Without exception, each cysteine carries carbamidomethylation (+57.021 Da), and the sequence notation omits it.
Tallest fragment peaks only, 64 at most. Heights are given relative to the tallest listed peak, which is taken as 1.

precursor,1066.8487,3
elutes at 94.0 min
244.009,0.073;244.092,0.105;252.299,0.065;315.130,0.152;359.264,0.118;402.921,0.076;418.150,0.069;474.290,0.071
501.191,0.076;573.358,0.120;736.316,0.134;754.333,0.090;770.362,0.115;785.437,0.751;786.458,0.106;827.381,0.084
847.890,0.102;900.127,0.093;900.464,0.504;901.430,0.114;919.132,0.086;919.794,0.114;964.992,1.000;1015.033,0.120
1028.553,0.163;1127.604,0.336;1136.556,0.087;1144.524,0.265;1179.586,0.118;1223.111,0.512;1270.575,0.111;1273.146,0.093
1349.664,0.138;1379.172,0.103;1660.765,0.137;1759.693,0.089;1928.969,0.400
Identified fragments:
ion	m/z
DQ internal	244.092
b_3	315.130
y_3	359.264
y_4	474.290
b_5	501.191
y_5	573.358
b_8-18	736.316
b_8	754.333
y_7	785.437
y_8	900.464
y_18^2+	964.992
y_9	1028.553
y_22^2+	1179.586
y_23^2+	1223.111
y_26^2+	1349.664
y_18	1928.969
Ranked matches:
  ADQEGPGVSSENVPESSSSNIVKDPDVDIVK: 0.90
PTMs: none
Molecular formula: C133H216N36O55
Precursor mass error: +1.0 ppm
Matched intensity: 65%
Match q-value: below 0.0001
Protein match: Aprataxin and PNK-like factor (Aplf, Q9D842)
Protein positions: 259-289
Order not fixed by the main ion series: A1-Q3, E4-G5, P6-V8, S10-V13, P14-V22, P25-D26, I29-K31

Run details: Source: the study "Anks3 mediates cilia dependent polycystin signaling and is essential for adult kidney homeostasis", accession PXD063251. The sample was taken from Mus musculus. The enzyme used for digestion was trypsin. Which instrument? Q Exactive Plus.